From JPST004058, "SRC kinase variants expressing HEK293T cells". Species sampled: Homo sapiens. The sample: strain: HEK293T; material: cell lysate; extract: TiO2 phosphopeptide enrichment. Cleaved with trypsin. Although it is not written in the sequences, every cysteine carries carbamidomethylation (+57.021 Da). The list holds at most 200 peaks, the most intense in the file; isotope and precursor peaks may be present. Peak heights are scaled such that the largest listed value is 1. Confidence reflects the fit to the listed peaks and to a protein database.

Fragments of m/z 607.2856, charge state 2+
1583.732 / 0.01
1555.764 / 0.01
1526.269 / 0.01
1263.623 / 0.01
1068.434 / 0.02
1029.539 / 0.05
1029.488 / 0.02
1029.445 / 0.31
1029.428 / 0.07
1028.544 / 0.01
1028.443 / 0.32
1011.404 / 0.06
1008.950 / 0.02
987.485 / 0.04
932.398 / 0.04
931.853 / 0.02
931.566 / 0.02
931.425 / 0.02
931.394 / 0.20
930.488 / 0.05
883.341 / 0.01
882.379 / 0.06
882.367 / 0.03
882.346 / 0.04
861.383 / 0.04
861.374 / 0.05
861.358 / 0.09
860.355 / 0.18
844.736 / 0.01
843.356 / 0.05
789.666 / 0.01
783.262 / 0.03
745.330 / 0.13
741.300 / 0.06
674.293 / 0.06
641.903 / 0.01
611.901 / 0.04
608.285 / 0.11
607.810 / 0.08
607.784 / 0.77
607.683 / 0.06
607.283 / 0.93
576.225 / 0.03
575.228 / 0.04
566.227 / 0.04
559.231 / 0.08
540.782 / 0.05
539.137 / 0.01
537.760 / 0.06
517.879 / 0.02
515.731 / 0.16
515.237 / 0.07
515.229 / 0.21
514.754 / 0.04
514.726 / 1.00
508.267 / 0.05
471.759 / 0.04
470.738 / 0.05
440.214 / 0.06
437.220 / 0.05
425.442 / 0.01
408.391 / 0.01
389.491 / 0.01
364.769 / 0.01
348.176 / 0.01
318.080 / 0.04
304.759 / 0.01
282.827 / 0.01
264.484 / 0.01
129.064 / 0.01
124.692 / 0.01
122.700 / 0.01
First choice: GKPADAVY(ph)GQK (confident)
Modified residues: phosphorylation on Y8 | Molecular formula: C50H81N14O19P | Monoisotopic mass: 1212.5540 Da | Intensity explained: 72% | Cleavages seen: 7 of 10 | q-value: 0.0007 | Protein: Ras GTPase-activating protein-binding protein 1 (G3BP1, Q13283) | Residues: 49-59 | Residues the ladder does not order: G1-K2, G9-K11
Interpreted peaks:
- 514.726: y9++
- 515.229: y9++ iso1
- 515.731: y9++ iso2
- 575.228: y4
- 607.283: parent++
- 607.784: parent++ iso1
- 608.285: parent++ iso2
- 674.293: y5
- 745.330: y6
- 860.355: y7
- 861.358: y7 iso1
- 882.379: b8
- 931.394: y8
- 1028.443: y9
- 1029.445: y9 iso1